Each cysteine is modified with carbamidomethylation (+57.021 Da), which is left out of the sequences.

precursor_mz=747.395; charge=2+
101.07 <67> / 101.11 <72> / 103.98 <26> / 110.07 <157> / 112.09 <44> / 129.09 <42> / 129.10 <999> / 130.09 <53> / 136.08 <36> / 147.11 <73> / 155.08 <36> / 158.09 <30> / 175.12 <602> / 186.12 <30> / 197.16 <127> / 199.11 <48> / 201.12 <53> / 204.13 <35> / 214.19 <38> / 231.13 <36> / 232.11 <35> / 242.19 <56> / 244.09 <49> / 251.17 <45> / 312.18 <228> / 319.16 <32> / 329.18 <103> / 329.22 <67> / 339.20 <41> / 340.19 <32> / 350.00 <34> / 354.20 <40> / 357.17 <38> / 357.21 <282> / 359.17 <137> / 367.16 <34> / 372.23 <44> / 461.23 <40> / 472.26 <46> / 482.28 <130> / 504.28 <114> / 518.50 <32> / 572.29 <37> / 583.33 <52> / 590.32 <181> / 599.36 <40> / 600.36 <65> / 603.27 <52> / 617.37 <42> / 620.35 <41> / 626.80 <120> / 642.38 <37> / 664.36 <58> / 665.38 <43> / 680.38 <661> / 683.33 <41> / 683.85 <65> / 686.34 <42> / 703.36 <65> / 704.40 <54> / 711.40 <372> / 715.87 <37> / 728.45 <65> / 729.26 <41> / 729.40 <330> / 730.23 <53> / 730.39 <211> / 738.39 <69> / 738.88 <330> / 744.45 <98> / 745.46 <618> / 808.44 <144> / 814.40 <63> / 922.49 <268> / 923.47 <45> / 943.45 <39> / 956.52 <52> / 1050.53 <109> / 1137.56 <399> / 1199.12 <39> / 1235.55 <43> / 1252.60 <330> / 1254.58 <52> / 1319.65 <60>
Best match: KIN[Deamidated]SQNQPTGIHR, probability 99%
PTMs: deamidation on N3
Calculated mass: 1492.7746 Da
Share of listed intensity explained: 47%
Protein: Inositol polyphosphate 5-phosphatase OCRL (OCRL, Q01968)
Organism: Homo sapiens
Measured neutral mass: 1492.775 Da
Order not fixed by the main ion series: K1-I2, G10-I11
Ions assigned: y1 = 175.12; y2 = 312.18; y4 = 482.28; y5 = 583.33; y6 = 680.38; y7 = 808.44; y8 = 922.49; y9 = 1050.53; y10 = 1137.56; y11 = 1252.60; y11^2+ = 626.80; b2 = 242.19; b3 = 357.21; b5 = 572.29; b6 = 686.34; b7 = 814.40; b12 = 1319.65; y1-17 = 158.09; b3-18 = 339.20; b3-17 = 340.19; a1 = 101.11; a2 = 214.19; a3 = 329.22; precursor-18^2+ = 738.39; precursor-17^2+ = 738.88; int. PT = 199.11; imm. Q = 101.07; imm. H = 110.07; imm. R-17 = 112.09

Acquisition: The biological source of the sample is Homo sapiens. The method of fragmentation was HCD.